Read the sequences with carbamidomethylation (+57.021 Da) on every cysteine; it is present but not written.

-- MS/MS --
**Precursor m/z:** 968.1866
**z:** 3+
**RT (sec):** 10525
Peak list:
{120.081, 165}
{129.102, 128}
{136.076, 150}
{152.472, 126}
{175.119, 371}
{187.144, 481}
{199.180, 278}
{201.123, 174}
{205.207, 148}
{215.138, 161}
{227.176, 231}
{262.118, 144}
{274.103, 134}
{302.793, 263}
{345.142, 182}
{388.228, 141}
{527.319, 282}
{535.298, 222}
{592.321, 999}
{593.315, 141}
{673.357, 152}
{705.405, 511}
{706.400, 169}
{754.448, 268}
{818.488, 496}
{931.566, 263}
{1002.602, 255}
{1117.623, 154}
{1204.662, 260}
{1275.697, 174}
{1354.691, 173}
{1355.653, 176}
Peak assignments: 120.081 -> imm(F), 175.119 -> y1, 187.144 -> IT-CO internal, 199.180 -> a2, 215.138 -> IT internal, 227.176 -> b2, 262.118 -> FN internal, 274.103 -> ASD internal, 345.142 -> AASD internal, 388.228 -> y3, 527.319 -> b6, 535.298 -> y4, 592.321 -> y5, 705.405 -> y6, 754.448 -> b9, 818.488 -> y7, 931.566 -> y8, 1002.602 -> y9, 1117.623 -> y10, 1204.662 -> y11, 1275.697 -> y12, 1354.691 -> b15-H2O
Proposed peptides:
1. IIGSGVGGITETDATLAAASDAIILGFNVR [probable]
PTMs: none | Chemical formula: C127H212N34O43 | Mass error: -2.3 ppm | Matched intensity: 80% | Cleavages seen: 14 of 29 | Species: Proteus mirabilis | Observed mass: 2901.538 Da

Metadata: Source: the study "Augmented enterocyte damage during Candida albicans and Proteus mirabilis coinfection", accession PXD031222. Species in the dataset: Candida albicans and Proteus mirabilis HI4320. Sample details: strain: HI4320; medium: KBM cell culture medium; treatment: none (unconditioned medium); time: 5 h. Peptides were generated by digestion with trypsin. Acquired on Q Exactive HF.